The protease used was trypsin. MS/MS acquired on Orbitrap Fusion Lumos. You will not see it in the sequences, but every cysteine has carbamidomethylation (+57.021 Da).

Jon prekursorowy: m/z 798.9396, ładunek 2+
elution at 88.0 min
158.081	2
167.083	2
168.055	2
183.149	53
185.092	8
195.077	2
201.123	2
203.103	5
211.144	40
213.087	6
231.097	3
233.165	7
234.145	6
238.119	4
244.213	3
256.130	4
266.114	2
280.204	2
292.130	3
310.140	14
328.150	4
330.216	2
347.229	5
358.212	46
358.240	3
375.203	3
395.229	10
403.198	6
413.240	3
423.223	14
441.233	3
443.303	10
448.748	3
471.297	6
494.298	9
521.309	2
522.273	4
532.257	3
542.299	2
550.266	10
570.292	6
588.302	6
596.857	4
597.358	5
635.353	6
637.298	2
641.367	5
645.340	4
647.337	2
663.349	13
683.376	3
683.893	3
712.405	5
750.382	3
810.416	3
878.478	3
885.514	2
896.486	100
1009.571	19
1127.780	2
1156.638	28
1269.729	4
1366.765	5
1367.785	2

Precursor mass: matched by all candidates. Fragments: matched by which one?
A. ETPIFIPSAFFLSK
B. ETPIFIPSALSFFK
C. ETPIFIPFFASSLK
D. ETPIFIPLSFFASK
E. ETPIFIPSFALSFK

Selected: A, ETPIFIPSAFFLSK.

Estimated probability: 99%
Assigned peaks: 234.145 = y2, 347.229 = y3, 494.298 = y4, 641.367 = y5, 712.405 = y6, 896.486 = y8, 448.748 = y8++, 1009.571 = y9, 1156.638 = y10, 1269.729 = y11, 1366.765 = y12, 683.893 = y12++, 231.097 = b2, 328.150 = b3, 441.233 = b4, 588.302 = b5, 878.478 = y8-H2O, 213.087 = b2-H2O, 310.140 = b3-H2O, 423.223 = b4-H2O, 570.292 = b5-H2O, 683.376 = b6-H2O, 203.103 = a2, 413.240 = a4, 167.083 = internal PS-H2O, 183.149 = internal PI-CO, 185.092 = internal PS, 201.123 = internal LS, 211.144 = internal PI, 238.119 = internal PSA-H2O, 256.130 = internal PSA, 358.212 = internal PIF, 403.198 = internal PSAF, 471.297 = internal PIFI, 550.266 = internal PSAFF, 663.349 = internal PSAFFL